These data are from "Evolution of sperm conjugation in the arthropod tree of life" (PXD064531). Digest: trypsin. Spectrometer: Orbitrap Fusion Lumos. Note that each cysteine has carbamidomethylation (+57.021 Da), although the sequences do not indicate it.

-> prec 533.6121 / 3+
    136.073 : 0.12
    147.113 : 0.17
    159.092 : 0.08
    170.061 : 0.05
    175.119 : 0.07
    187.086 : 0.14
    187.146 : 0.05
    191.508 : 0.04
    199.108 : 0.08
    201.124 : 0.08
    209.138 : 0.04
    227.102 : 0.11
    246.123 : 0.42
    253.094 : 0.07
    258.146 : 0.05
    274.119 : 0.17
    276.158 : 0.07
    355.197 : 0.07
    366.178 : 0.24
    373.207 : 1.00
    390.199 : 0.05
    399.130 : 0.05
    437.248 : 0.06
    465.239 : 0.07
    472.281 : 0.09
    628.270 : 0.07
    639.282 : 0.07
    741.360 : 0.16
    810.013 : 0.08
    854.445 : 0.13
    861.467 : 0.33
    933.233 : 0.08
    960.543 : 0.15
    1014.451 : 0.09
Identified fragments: 147.11 = y1, 276.16 = y2, 373.21 = y3, 472.28 = y4, 861.47 = y7, 960.54 = y8, 274.12 = b2, 639.28 = b5, 1014.45 = b8, 258.15 = y2-H2O, 355.20 = y3-H2O, 246.12 = a2, 199.11 = PE-CO internal, 227.10 = PE internal, 253.09 = DH internal, 366.18 = LDH internal, 390.20 = FEL internal, 159.09 = imm. W
Putative peptide: SWLDHVFELVPEK [near certain, 99%]
Modified residues: none; Calculated monoisotopic mass: 1597.8140 Da; Mass error: +0.3 ppm; Explained intensity: 72%; Cleavages seen: 8 of 12; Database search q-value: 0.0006; Residues the ladder does not order: S1-W2, L3-H5, F7-E8